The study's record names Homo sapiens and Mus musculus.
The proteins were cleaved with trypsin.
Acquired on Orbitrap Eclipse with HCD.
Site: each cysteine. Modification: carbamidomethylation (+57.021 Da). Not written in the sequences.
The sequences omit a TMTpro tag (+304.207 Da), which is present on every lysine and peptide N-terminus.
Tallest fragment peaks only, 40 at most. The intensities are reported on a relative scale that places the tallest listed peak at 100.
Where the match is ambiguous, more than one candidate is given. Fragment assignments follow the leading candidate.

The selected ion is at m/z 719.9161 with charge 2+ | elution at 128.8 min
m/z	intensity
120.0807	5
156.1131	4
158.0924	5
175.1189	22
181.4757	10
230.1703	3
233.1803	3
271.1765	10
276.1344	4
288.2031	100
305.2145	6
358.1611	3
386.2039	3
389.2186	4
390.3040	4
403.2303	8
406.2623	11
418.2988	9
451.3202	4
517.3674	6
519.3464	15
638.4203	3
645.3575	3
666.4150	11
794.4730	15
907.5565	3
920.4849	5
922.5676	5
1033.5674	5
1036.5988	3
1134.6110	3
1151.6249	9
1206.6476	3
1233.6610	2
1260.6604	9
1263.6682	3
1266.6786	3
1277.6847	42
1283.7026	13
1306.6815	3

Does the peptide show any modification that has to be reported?
No, none to report.

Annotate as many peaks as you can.
175.1189 is y1 +R, 288.2031 is y2 +L, 403.2303 is y3 +D, 645.3575 is y5 +LE, 920.4849 is y7 +FQ, 1033.5674 is y8 +L, 406.2623 is b1 +T, 519.3464 is b2 +L, 666.4150 is b3 +F, 794.4730 is b4 +Q, 907.5565 is b5 +L, 1036.5988 is b6 +E, 1151.6249 is b7 +D, 158.0924 is y1-NH3, 271.1765 is y2-NH3, 386.2039 is y3-NH3, 1134.6110 is b7-NH3, 638.4203 is a3, 276.1344 is internal FQ, 358.1611 is internal LED, 389.2186 is internal LFQ, 120.0807 is imm F, 305.2145 is cleaved tag

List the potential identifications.
1. TLFQLEDLR, probability 99%